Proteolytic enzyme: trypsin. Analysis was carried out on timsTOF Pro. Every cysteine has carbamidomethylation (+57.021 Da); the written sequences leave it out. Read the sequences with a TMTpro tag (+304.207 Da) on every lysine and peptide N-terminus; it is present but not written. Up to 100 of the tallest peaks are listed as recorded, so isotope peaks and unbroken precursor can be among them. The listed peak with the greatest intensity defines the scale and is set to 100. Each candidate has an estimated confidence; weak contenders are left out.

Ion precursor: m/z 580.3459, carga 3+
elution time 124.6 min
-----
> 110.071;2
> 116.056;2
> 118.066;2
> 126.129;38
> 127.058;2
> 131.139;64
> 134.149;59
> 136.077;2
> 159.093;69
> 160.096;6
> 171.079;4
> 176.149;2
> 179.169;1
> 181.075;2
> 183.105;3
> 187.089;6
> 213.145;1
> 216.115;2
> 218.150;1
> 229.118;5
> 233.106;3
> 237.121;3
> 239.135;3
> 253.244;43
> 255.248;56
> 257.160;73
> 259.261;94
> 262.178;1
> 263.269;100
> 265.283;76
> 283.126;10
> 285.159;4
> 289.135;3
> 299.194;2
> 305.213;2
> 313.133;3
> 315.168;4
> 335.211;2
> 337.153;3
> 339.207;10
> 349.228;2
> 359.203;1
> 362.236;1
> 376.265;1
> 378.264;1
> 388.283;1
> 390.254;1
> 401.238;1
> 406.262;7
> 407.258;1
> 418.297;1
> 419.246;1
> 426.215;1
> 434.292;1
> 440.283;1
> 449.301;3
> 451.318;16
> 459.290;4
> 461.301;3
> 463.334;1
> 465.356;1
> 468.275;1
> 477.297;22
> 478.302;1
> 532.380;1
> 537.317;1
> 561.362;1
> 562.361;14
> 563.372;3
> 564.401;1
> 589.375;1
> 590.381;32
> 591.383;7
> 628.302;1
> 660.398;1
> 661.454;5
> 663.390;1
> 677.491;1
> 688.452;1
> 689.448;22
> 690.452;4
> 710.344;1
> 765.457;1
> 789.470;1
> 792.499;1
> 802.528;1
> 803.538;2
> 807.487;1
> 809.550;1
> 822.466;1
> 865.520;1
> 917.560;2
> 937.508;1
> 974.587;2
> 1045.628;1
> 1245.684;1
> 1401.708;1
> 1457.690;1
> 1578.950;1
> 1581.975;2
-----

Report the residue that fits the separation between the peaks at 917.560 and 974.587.
The spacing comes out at 57.027. That corresponds to glycine (G), residue mass 57.021.

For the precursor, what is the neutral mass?
In daltons, 1738.016, from (m/z − 1.00728) × 3.

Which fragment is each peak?
451.318: y1
765.457: y3
937.508: y5
406.262: b1
477.297: b2
590.381: b3
689.448: b4
802.528: b5
917.560: b6
974.587: b7
434.292: y1-NH3
561.362: y2-H2O
459.290: b2-H2O
378.264: a1
449.301: a2
661.454: a4
159.093: immonium W
305.213: cleaved tag
126.129: reporter ion
131.139: reporter ion
134.149: reporter ion
160.096: immonium W iso1
478.302: b2 iso1
591.383: b3 iso1
690.452: b4 iso1

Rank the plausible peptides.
{"TALVLDGWQK": "95%"}